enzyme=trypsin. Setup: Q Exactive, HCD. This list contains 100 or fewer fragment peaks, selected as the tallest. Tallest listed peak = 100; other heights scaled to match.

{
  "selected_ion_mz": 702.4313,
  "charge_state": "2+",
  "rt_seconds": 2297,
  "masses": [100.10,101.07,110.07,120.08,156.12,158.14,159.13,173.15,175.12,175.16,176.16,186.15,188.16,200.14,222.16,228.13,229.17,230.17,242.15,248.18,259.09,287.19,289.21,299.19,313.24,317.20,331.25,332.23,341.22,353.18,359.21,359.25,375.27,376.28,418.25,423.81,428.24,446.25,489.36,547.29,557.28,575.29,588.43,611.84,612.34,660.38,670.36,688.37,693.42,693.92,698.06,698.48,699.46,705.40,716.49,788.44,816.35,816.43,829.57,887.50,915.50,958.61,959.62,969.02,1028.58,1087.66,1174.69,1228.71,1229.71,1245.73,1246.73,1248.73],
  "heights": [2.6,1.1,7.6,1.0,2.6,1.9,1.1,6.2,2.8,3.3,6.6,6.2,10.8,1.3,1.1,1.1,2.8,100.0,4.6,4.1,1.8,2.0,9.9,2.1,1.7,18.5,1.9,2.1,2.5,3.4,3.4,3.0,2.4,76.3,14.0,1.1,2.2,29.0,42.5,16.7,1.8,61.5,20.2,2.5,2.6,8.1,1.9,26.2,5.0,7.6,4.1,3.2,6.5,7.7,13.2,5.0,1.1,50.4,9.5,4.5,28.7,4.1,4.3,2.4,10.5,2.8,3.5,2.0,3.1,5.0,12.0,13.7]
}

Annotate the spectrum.
376.28 (y1+), 489.36 (y2+), 588.43 (y3+), 716.49 (y4+), 829.57 (y5+), 958.61 (y6+), 1087.66 (y7+), 317.20 (b1+), 446.25 (b2+), 575.29 (b3+), 688.37 (b4+), 816.43 (b5+), 915.50 (b6+), 1028.58 (b7+), 359.25 (y1-NH3+), 698.48 (y4-H2O+), 699.46 (y4-NH3+), 428.24 (b2-H2O+), 557.28 (b3-H2O+), 670.36 (b4-H2O+), 289.21 (a1+), 418.25 (a2+), 547.29 (a3+), 660.38 (a4+), 788.44 (a5+), 887.50 (a6+), 693.42 (p-H2O++), 693.92 (p-NH3++), 200.14 (internal-QV-CO), 228.13 (internal-QV), 242.15 (internal-IQ), 259.09 (internal-EE), 341.22 (internal-IQV), 101.07 (imm(Q)), 230.17 (intact tag), 959.62 (y6+ isotope)

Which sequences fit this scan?
[TMT6plex]-SEEIQVIK[TMT6plex]
Chance of being right: 0.99

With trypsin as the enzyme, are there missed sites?
Missed sites: 0.

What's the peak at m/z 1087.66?
That peak, m/z 1087.66, is y7+: the last 7 residues (EEIQVIK), charge 1+.

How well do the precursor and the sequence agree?
The calculated m/z is 702.4291, so the error is +3.1 ppm.